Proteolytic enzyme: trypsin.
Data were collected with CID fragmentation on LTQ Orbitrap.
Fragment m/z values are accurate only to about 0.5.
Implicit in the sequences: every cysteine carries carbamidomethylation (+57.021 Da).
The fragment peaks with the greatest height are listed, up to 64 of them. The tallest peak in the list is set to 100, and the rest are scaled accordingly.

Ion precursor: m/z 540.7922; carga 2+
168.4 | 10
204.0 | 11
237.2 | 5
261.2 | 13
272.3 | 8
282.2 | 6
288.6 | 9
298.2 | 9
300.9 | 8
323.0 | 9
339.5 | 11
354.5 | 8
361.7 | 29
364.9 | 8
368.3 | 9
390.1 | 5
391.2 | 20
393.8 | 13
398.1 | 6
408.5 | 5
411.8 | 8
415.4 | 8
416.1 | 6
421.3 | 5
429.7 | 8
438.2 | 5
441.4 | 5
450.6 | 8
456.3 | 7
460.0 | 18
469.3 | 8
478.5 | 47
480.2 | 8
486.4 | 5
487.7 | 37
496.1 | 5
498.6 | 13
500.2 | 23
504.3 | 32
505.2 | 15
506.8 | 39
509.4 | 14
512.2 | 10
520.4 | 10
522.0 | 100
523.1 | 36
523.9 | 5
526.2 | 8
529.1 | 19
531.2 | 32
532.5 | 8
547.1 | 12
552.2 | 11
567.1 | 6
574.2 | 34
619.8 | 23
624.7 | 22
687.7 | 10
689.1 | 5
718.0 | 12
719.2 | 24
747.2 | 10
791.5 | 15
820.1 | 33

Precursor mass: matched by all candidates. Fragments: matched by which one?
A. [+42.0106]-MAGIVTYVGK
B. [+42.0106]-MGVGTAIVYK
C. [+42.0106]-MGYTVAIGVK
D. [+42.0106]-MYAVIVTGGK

Option D. The b and y ion matches total 4 for A, 2 for B, 4 for C and 8 for D.

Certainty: probable
Identified fragments: 204.0 = y2; 361.7 = y4; 390.1 = b3-H2O; 506.8 = b4; 574.2 = y6; 719.2 = b6; 820.1 = b7